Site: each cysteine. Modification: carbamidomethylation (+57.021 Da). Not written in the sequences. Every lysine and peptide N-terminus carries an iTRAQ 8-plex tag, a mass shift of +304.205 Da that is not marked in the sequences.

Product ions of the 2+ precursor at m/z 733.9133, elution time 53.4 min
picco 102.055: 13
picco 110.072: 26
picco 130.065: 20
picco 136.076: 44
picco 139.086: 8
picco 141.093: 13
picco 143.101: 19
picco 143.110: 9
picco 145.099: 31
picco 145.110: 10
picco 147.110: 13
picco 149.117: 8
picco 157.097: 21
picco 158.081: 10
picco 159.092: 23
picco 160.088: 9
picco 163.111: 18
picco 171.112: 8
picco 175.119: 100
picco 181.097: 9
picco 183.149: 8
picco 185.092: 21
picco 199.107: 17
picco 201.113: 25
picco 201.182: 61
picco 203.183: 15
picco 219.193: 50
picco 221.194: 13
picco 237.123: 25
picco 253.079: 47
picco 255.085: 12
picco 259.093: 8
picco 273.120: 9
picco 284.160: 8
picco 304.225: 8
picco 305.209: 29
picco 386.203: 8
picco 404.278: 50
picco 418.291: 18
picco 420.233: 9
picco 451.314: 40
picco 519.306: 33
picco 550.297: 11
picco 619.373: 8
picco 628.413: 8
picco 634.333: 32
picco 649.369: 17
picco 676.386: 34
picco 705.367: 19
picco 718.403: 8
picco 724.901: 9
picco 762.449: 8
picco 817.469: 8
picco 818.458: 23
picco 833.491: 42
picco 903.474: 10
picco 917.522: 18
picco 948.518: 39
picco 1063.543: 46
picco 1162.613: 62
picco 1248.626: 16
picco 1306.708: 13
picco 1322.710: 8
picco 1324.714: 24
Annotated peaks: y1 +R (175.119) | y4 +FLD (550.297) | y5 +V (649.369) | y6 +I (762.449) | y7 +A (833.491) | y8 +D (948.518) | y9 +D (1063.543) | b1 +V (404.278) | b2 +D (519.306) | b3 +D (634.333) | b4 +A (705.367) | b5 +I (818.458) | b6 +V (917.522) | y2-NH3 (273.120) | y3-NH3 (386.203) | precursor-H2O++ (724.901)
Best match: VDDAIVFLDR (0.99)
Mods: only the fixed ones; Molecular formula: C59[13C]7H107N16[15N]O20; Calculated monoisotopic mass: 1465.8083 Da; Bond coverage: 7 of 9; Protein match: Orotidine 5'-phosphate decarboxylase (C7M84_008024, A0A423TAQ7); Position in protein: 88-97; Species: Penaeus vannamei; Precursor neutral mass: 1465.812 Da; Residues the ladder does not order: F7-D9

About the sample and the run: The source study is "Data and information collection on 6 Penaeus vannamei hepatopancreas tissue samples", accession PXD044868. The sample material stems from Penaeus vannamei. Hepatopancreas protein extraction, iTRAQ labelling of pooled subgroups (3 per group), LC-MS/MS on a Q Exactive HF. The sample: material: hepatopancreas; treatment: white spot syndrome virus infection; time: 12 h post infection. Protease used: trypsin. Instrument: Q Exactive HF.